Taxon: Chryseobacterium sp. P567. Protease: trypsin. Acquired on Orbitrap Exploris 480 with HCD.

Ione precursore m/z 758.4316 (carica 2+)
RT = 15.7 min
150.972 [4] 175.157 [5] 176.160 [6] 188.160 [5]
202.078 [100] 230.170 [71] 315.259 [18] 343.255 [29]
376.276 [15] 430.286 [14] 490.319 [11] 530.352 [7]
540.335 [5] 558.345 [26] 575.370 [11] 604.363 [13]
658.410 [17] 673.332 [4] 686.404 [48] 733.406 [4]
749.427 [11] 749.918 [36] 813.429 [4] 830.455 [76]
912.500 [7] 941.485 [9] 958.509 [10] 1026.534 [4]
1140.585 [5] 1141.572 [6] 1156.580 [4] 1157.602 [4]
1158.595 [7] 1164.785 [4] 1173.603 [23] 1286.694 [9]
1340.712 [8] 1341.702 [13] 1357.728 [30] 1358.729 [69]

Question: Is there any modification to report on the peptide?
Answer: Yep: a TMT 6/10/11-plex tag on the N-terminus and a TMT 6/10/11-plex tag on K9.

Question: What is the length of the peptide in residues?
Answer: Length: 9 residues.

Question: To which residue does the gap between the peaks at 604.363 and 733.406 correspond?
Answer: The gap equals 129.043 and corresponds to glutamate (E), which has a residue mass of 129.043.

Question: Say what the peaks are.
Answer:
376.276,y_1
490.319,y_2
604.363,y_3
733.406,y_4
830.455,y_5
958.509,y_6
1173.603,y_8
343.255,b_1
430.286,b_2
558.345,b_3
686.404,b_4
912.500,b_6
1026.534,b_7
1140.585,b_8
813.429,y_5-NH3
941.485,y_6-NH3
1156.580,y_8-NH3
540.335,b_3-H2O
315.259,a_1
530.352,a_3
658.410,a_4
749.427,parent-H2O^2
749.918,parent-NH3^2
230.170,cleaved tag

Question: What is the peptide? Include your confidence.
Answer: [TMT6plex]-LSQQPENNK[TMT6plex] (confident, 99%)

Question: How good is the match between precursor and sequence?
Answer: The m/z calculates to 758.4302, so the error is +1.8 ppm.

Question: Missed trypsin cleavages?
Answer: It has none.

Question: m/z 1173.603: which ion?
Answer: The peak at m/z 1173.603 is assigned to y_8, which represents the last 8 residues (SQQPENNK), charge 1+.